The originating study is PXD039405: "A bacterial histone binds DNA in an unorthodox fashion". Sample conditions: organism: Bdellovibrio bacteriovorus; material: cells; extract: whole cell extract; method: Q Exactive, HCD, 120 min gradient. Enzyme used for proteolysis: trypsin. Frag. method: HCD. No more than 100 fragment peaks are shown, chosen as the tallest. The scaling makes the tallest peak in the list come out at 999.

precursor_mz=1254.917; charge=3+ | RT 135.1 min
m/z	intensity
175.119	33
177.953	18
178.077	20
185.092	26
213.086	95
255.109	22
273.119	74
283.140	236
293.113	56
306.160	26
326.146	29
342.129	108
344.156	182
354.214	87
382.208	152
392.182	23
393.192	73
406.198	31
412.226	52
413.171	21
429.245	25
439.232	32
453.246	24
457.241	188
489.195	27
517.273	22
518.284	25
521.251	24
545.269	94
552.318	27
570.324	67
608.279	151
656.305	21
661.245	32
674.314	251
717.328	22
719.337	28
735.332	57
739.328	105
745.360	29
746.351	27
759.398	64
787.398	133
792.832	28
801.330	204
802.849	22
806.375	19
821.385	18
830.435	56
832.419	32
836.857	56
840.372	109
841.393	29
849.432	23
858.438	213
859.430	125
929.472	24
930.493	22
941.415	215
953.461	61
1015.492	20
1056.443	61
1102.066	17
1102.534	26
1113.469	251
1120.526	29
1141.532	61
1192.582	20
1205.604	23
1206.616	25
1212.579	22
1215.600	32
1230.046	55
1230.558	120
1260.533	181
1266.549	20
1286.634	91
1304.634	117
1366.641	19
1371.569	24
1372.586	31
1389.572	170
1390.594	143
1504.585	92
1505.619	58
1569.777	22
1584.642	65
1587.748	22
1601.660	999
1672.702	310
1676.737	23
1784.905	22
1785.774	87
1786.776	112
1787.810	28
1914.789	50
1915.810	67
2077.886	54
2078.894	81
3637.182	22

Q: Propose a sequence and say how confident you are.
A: GSQAIIDFSGGSLAPGQVYELAPDEFGDTTMSQSMR
Probability correct: 0.99

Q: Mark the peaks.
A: 1601.660 [y14+] | 1672.702 [y15+] | 1113.469 [y10+] | 674.314 [PGQVYE internal] | 283.140 [PGQ internal] | 941.415 [y8+] | 801.330 [y14++] | 457.241 [b5+] | 344.156 [b4+] | 1260.533 [y11+] | 1389.572 [y12+] | 382.208 [PGQV internal] | 608.279 [y5+] | 1230.558 [y22++ isotope] | 1304.634 [b14+] | 1786.776 [y16+ isotope] | 840.372 [y7+] | 342.129 [PDE internal] | 739.328 [y6+] | 213.086 [PD internal] | 545.269 [PGQVY internal] | 1504.585 [y13+] | 1286.634 [b14-H2O+] | 1785.774 [y16+] | 2078.894 [y18+ isotope] | 273.119 [b3+] | 393.192 [y3+] | 570.324 [b6+] | 1584.642 [y14-NH3+] | 1056.443 [y9+] | 293.113 [YE internal] | 836.857 [y15++] | 1230.046 [y22++] | 2077.886 [y18+] | 175.119 [y1+] | 661.245 [PDEFGD internal] | 439.232 [b5-H2O+] | 832.419 [b8+] | 1215.600 [b13-H2O+] | 406.198 [YEL internal] | 326.146 [b4-H2O+] | 1120.526 [b12+] | 552.318 [b6-H2O+] | 489.195 [PDEF internal] | 306.160 [y2+] | 185.092 [PD-CO internal] | 429.245 [a5+] | 1371.569 [y12-H2O+] | 521.251 [y4+] | 392.182 [VYE internal] | 255.109 [b3-H2O+] | 1015.492 [b11-H2O+]

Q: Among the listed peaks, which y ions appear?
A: y1, y2, y3, y4, y5, y6, y7, y8, y9, y10, y11, y12, y13, y14, y15, y16, y18 and y22.

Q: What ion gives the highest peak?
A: That peak, m/z 1601.660, is y14+: the last 14 residues (PDEFGDTTMSQSMR), charge 1+.